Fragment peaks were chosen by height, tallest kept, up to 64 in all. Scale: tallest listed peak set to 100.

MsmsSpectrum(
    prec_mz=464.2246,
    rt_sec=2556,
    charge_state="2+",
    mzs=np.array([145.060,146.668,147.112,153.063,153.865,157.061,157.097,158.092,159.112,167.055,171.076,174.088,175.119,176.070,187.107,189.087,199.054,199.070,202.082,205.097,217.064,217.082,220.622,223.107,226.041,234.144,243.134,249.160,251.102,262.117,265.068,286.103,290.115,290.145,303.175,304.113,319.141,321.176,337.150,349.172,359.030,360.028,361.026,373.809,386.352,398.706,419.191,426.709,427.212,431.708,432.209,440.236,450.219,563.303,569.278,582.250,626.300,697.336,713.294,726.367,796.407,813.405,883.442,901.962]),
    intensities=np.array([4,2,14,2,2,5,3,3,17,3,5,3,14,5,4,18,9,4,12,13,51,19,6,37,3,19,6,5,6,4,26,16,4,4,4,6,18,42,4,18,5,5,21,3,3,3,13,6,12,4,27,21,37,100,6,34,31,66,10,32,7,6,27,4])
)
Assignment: GGSYLESSK
Match confidence: 0.99
Other possibilities: nothing close
Molecular formula: C39H62N10O16
Theoretical neutral mass: 926.4345 Da
Intensity explained: 35%
Bond coverage: 7 of 8
Protein: Bifunctional protein GlmU (glmU, Q6MHV9)
Protein's organism: Bdellovibrio bacteriovorus
Stretches of unproven order: none
Marked peaks: 147.112 is y1 | 234.144 is y2 | 321.176 is y3 | 450.219 is y4 | 563.303 is y5 | 726.367 is y6 | 813.405 is y7 | 202.082 is b3 | 432.209 is y4-H2O | 426.709 is y8-H2O^2 | 174.088 is a3 | 286.103 is internal ESS-H2O | 304.113 is internal ESS

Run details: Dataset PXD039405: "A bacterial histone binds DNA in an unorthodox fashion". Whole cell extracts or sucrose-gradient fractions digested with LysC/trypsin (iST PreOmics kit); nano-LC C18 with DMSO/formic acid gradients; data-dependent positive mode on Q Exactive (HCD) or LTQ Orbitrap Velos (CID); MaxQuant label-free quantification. Conditions of this sample: organism: Bdellovibrio bacteriovorus; material: cells; extract: whole cell extract; method: Q Exactive, HCD, 120 min gradient. The protease here was trypsin. The technique used to fragment the peptides was HCD.